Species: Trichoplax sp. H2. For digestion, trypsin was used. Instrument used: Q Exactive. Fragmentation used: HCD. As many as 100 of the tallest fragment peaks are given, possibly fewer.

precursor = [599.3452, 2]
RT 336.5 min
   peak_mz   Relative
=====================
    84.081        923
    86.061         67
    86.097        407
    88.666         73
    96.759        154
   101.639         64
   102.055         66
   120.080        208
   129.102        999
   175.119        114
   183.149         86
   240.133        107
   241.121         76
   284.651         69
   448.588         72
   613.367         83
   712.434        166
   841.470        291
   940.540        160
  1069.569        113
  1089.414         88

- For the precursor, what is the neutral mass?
  Neutral mass = 2 × (m/z − 1.00728) = 1196.676 Da.

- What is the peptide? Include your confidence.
  KEVEVIEPVR [99%]

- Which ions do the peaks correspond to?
  84.08,imm(K-17)
86.10,imm(L/I)
841.47,y7
712.43,y6
940.54,y8
175.12,y1
1069.57,y9
240.13,b2-18
613.37,y5
241.12,b2-17
284.65,b5-17^2
102.06,imm(E)

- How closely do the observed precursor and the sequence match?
  The computed m/z is 599.3455; the error is therefore -0.5 ppm.